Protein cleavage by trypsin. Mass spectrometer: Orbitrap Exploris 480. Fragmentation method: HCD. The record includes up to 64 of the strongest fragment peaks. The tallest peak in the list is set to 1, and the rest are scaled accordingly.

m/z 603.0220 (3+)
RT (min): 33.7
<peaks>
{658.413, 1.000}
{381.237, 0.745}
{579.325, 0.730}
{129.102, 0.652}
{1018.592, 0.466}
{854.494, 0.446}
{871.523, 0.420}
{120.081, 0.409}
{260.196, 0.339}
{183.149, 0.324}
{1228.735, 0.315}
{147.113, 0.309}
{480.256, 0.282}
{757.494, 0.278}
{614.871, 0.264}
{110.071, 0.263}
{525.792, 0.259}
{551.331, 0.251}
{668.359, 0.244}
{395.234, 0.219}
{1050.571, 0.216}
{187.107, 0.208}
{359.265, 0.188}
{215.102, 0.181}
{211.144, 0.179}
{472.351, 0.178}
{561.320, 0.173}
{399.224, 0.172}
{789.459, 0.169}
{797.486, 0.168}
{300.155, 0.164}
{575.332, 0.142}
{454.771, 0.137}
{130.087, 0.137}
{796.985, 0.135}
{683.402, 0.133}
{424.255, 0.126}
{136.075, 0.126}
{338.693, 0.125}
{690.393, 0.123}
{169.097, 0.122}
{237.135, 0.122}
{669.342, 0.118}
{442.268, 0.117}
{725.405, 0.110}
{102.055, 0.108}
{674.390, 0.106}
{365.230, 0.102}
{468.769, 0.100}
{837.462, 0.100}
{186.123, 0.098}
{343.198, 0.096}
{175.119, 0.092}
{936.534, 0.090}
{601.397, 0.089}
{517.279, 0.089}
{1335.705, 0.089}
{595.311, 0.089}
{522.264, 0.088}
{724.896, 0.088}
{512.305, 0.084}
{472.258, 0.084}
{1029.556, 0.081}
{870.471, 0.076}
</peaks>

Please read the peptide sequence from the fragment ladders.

In neutral form, the 3+ precursor at m/z 603.0220 has a mass of 1806.044 Da.

y ladder, read from the C-terminal end, beginning with water plus a proton (19.018):
y1 147.113: +128.095 = K
y2 260.196: +113.083 = L/I
y3 359.265: +99.069 = V
y4 472.351: +113.086 = L/I
y5 601.397: +129.046 = E
y6 658.413: +57.016 = G
y7 757.494: +99.081 = V
y8 871.523: +114.029 = N
y9 1018.592: +147.069 = F
y11 1228.735: +210.143 = a gap, perhaps L/I + P
Mass difference, last y ion to MH+: 578.32 = an open gap

b series, N-terminal residue first, counted from a proton (1.007):
b2 215.102: +214.095 = a gap, perhaps D + V
b3 343.198: +128.096 = K
b4 442.268: +99.070 = V
b5 579.325: +137.057 = H
b7 789.459: +210.134 = a gap, perhaps L/I + P
b8 936.534: +147.075 = F
b9 1050.571: +114.037 = N
b? 1335.705: +285.134 = a gap, perhaps E + R, or V + W

The steps fix [214.095]KVH[210.134]FNVGELVLK, where a mass stands for residues that they leave open. Read L as L or I.

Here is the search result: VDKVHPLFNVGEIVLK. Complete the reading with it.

VD weighs 214.095, for the gap of 214.095.
PL weighs 210.137, for the gap of 210.134.
Peptide mass: 1806.040 Da (calculated).

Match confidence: 99%
Matched peaks: y1 (147.113) | y2 (260.196) | y3 (359.265) | y4 (472.351) | y5 (601.397) | y6 (658.413) | y7 (757.494) | y8 (871.523) | y9 (1018.592) | y11 (1228.735) | y11^2 (614.871) | y12^2 (683.402) | y14^2 (796.985) | y15^2 (854.494) | b2 (215.102) | b3 (343.198) | b4 (442.268) | b5 (579.325) | b6^2 (338.693) | b7 (789.459) | b7^2 (395.234) | b8 (936.534) | b8^2 (468.769) | b9 (1050.571) | b9^2 (525.792) | b10^2 (575.332) | b12 (1335.705) | b12^2 (668.359) | b13^2 (724.896) | y1-18 (129.102) | y1-17 (130.087) | y12-18^2 (674.390) | b4-18 (424.255) | b5-18 (561.320) | b9-17^2 (517.279) | b11-17^2 (595.311) | a2 (187.107) | a5 (551.331) | PL-28 internal (183.149) | PL internal (211.144) | VH internal (237.135) | GEI internal (300.155) | KVH internal (365.230) | VGEI internal (399.224) | PLFN internal (472.258) | DKVH internal (480.256) | immonium E (102.055) | immonium H (110.071) | immonium F (120.081) | y14^2 isotope (797.486)